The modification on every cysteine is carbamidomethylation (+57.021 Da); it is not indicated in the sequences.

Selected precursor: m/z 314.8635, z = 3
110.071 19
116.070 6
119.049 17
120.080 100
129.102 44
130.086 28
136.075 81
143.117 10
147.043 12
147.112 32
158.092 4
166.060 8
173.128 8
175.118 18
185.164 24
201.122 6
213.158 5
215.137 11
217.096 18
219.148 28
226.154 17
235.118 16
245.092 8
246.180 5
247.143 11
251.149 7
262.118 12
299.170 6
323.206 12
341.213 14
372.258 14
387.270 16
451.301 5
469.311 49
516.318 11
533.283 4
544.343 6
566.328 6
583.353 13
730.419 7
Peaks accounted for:
ion	m/z
Imm-F	120.080
y4	469.311
y1-H2O	129.102
y1	147.112
y1-NH3	130.086
a2	185.164
y3	372.258
y5	583.353
int PPK	323.206
y6	730.419
y5-NH3	566.328
y4-H2O	451.301
b2	213.158
Sequence: IVFNPPKK 99%
Mods: none
Matched intensity: 47%
Measured neutral mass: 941.569 Da

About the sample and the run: Species sampled: Saccharomycopsis capsularis. Sample details: strain: CBS7262; material: cells; time: vegetative growth, 3 days; medium: YPD agar. The proteins were cleaved with trypsin. The measurements used Q Exactive as the mass spectrometer and HCD for fragmentation.